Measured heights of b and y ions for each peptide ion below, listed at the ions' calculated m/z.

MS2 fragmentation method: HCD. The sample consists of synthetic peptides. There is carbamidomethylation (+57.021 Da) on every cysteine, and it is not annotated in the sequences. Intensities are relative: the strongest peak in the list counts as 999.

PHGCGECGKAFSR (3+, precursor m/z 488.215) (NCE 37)
[175.119, 170] [y1] | [235.119, 509] [b2] | [262.151, 130] [y2] |
[292.140, 20] [b3] | [304.679, 50] [y5++] | [333.190, 20] [y6++] |
[409.219, 340] [y3] | [413.205, 220] [y7++] | [477.727, 20] [y8++] |
[480.257, 999] [y4] | [506.237, 120] [y9++] | [509.193, 50] [b5] |
[586.253, 130] [y10++] | [608.352, 150] [y5] | [614.763, 450] [y11++] |
[638.235, 80] [b6] | [665.373, 460] [y6] | [683.293, 170] [y12++] |
[825.404, 350] [y7] | [855.287, 30] [b8] | [954.446, 50] [y8] |
[1011.468, 280] [y9] | [1171.498, 70] [y10] | [1228.520, 80] [y11]

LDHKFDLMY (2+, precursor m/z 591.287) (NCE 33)
[182.081, 999] [y1] | [229.118, 210] [b2] | [313.122, 400] [y2] |
[321.174, 30] [b5++] | [366.177, 300] [b3] | [378.687, 230] [b6++] |
[435.229, 480] [b7++] | [477.231, 160] [y7++] | [494.272, 180] [b4] |
[500.750, 210] [b8++] | [534.745, 90] [y8++] | [641.341, 340] [b5] |
[756.367, 549] [b6] | [816.396, 80] [y6] | [869.452, 579] [b7] |
[953.455, 80] [y7] | [1000.492, 210] [b8] | [1068.482, 30] [y8]

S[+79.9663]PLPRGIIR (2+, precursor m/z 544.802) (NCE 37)
[175.119, 240] [y1] | [288.203, 10] [y2] | [356.235, 190] [y6++] |
[412.777, 60] [y7++] | [458.309, 50] [y4] | [461.303, 999] [y8++] |
[711.462, 60] [y6]

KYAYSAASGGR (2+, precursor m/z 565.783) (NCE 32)
[175.119, 60] [y1] | [289.162, 20] [y3] | [292.166, 120] [b2] |
[363.203, 80] [b3] | [376.194, 60] [y4] | [384.685, 10] [y8++] |
[447.231, 100] [y5] | [518.268, 160] [y6] | [526.266, 60] [b4] |
[605.300, 430] [y7] | [613.298, 20] [b5] | [684.335, 20] [b6] |
[755.372, 10] [b7] | [768.363, 420] [y8] | [839.401, 999] [y9] |
[842.404, 10] [b8] | [1002.464, 689] [y10]